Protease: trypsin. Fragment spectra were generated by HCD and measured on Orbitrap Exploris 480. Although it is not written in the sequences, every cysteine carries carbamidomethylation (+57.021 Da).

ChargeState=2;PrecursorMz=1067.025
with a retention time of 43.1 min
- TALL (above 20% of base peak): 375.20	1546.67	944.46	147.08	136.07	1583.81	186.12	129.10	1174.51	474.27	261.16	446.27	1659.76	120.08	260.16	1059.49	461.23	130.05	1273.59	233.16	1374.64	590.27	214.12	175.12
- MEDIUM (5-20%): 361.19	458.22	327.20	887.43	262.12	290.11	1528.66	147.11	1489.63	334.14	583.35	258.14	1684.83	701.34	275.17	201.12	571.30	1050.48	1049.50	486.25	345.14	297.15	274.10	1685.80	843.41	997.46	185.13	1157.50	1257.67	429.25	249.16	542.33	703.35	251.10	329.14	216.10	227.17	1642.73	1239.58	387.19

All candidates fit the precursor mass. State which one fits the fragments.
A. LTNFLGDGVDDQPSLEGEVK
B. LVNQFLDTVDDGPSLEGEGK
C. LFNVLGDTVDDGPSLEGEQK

C; LFNVLGDTVDDGPSLEGEQK. Matched b and y ion counts: 1 for A, 2 for B and 15 for C.

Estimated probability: 99%
Ions assigned: 120.08: imm(F), 129.10: y(1)-H2O+, 147.11: y(1)+, 186.12: internal NV-CO, 201.12: internal TV, 214.12: internal NV, 233.16: a(2)+, 258.14: y(2)-NH3+, 261.16: b(2)+, 262.12: internal FN, 274.10: internal GDT, 275.17: y(2)+, 327.20: internal NVL, 361.19: internal FNV, 375.20: b(3)+, 387.19: y(3)-NH3+, 446.27: a(4)+, 461.23: y(4)+, 474.27: b(4)+, 590.27: y(5)+, 843.41: b(8)-NH3+, 887.43: y(8)+, 944.46: y(9)+, 1059.49: y(10)+, 1157.50: y(11)-NH3+, 1174.51: y(11)+, 1273.59: y(12)+, 1374.64: y(13)+, 1528.66: y(15)-H2O+, 1546.67: y(15)+, 1642.73: y(16)-NH3+, 1659.76: y(16)+